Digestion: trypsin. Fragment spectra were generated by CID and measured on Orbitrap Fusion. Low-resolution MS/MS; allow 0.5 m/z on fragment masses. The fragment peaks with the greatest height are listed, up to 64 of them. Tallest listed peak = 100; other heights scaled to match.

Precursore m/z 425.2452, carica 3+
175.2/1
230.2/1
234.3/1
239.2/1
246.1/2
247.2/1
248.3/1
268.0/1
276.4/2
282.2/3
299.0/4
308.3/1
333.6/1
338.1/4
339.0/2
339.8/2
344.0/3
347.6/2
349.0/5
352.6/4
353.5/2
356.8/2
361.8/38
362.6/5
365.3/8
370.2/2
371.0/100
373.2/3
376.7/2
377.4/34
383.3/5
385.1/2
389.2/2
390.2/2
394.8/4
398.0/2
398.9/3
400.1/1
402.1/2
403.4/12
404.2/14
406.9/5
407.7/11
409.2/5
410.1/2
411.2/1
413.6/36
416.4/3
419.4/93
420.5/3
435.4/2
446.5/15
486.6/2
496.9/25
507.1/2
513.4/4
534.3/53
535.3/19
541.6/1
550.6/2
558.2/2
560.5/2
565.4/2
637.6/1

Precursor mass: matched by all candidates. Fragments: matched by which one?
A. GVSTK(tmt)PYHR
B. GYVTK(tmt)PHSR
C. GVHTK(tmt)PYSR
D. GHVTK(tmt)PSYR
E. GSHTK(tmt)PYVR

The peptide is GSHTK(tmt)PYVR (E).

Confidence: probable
Fragment ions:
282.2,b3+
361.8,b5-H2O++
371.0,b5++
377.4,y7+++
383.3,b4+
446.5,y5++
496.9,y6++
534.3,y4+
535.3,y4+ isotope
565.4,y7++